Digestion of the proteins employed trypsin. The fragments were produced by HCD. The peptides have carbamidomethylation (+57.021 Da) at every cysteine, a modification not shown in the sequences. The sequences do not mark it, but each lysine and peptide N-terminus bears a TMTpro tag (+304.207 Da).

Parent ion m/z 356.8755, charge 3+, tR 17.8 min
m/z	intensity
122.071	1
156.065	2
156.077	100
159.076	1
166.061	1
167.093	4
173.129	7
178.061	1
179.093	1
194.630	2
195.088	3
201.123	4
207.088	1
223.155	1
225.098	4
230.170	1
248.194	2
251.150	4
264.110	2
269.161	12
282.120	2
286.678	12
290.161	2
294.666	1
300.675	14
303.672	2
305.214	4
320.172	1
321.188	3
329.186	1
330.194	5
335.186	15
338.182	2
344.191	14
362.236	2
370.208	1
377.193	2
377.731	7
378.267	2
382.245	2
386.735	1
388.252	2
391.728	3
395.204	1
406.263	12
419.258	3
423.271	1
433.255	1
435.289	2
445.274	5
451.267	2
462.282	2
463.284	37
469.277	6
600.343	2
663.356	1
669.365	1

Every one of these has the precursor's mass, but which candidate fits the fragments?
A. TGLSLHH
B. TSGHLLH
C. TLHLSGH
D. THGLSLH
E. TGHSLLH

E (TGHSLLH).

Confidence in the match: secure, 99%
Peak identities: 156.077 = y_1, 167.093 = GH-CO internal, 173.129 = SL-CO internal, 195.088 = GH internal, 201.123 = SL internal, 207.088 = HS-H2O internal, 225.098 = HS internal, 251.150 = y_2-H2O, 264.110 = GHS-H2O internal, 269.161 = y_2, 282.120 = GHS internal, 294.666 = y_5-H2O++, 300.675 = b_3++, 303.672 = y_5++, 305.214 = whole tag, 320.172 = HSL-H2O internal, 335.186 = b_4-H2O++, 338.182 = HSL internal, 344.191 = b_4++, 378.267 = a_1, 382.245 = y_3, 391.728 = b_5-H2O++, 395.204 = GHSL internal, 406.263 = b_1, 435.289 = a_2, 445.274 = b_2-H2O, 451.267 = y_4-H2O, 463.284 = b_2, 469.277 = y_4, 600.343 = b_3, 663.356 = y_6, 669.365 = b_4-H2O